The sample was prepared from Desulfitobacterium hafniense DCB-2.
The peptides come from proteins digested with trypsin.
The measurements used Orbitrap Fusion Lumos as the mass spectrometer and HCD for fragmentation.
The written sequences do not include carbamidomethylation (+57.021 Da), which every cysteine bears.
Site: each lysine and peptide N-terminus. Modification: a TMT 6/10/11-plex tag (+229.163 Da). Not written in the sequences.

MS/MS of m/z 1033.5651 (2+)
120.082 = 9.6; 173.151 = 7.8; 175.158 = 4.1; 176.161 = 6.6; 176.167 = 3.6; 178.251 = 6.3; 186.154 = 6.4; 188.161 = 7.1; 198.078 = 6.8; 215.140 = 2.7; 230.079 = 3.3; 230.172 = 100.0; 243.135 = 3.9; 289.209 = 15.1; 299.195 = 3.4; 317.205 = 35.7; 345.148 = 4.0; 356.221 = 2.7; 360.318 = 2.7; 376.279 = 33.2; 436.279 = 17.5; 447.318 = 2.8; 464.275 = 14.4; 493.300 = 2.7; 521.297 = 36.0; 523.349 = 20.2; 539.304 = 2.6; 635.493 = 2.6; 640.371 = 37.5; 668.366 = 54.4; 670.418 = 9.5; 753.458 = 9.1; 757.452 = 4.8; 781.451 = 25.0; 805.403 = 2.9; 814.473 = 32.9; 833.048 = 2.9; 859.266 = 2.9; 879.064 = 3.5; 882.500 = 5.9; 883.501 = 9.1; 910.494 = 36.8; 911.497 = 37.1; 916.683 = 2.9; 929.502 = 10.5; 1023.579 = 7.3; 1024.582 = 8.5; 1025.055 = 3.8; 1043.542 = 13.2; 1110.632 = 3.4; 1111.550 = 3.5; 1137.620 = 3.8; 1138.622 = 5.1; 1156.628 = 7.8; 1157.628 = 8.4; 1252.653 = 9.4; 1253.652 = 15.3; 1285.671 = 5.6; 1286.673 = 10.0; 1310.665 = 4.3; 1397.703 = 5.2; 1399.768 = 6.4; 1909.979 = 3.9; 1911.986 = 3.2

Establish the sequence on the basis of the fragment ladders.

The precursor, m/z 1033.5651 with charge state 2+, has neutral mass 2065.116 Da.

Here is the y series, read from the C-terminus and starting from water plus a proton (19.018):
y1 376.279: +357.261 = K(+229.16)
y2 523.349: +147.070 = F
y3 670.418: +147.069 = F
y4 757.452: +87.034 = S
y5 814.473: +57.021 = G
y6 929.502: +115.029 = D
y7 1043.542: +114.040 = N
y8 1156.628: +113.086 = L/I
y9 1285.671: +129.043 = E
Step from the last y ion to MH+: 780.45 = an open gap

b ladder as read from the N-terminus, with a proton (1.007) as the base:
b1 317.205: +316.198 = S with the terminal +229.16
b2 464.275: +147.070 = F
b3 521.297: +57.022 = G
b4 668.366: +147.069 = F
b5 781.451: +113.085 = L/I
b6 910.494: +129.043 = E
b7 1023.579: +113.085 = L/I
b8 1137.620: +114.041 = N
b9 1252.653: +115.033 = D

Matched peptide: SFGFIEINDGSFFK. Calculated mass: 2065.093 Da. Caveat: nothing in these steps tells L from I.

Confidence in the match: firm, 99%
Identified fragments:
| m/z | ion |
|---|---|
| 120.082 | immonium F |
| 215.140 | IE-CO internal |
| 230.079 | ND internal |
| 230.172 | whole tag |
| 243.135 | IE internal |
| 289.209 | a1+ |
| 317.205 | b1+ |
| 356.221 | IEI internal |
| 376.279 | y1+ |
| 436.279 | a2+ |
| 464.275 | b2+ |
| 493.300 | a3+ |
| 521.297 | b3+ |
| 523.349 | y2+ |
| 640.371 | a4+ |
| 668.366 | b4+ |
| 670.418 | y3+ |
| 753.458 | a5+ |
| 757.452 | y4+ |
| 781.451 | b5+ |
| 814.473 | y5+ |
| 882.500 | a6+ |
| 910.494 | b6+ |
| 911.497 | y6-H2O+ |
| 929.502 | y6+ |
| 1023.579 | b7+ |
| 1024.582 | b7+ isotope |
| 1025.055 | precursor-NH3++ |
| 1043.542 | y7+ |
| 1137.620 | b8+ |
| 1138.622 | y8-H2O+ |
| 1156.628 | y8+ |
| 1157.628 | y8+ isotope |
| 1252.653 | b9+ |
| 1285.671 | y9+ |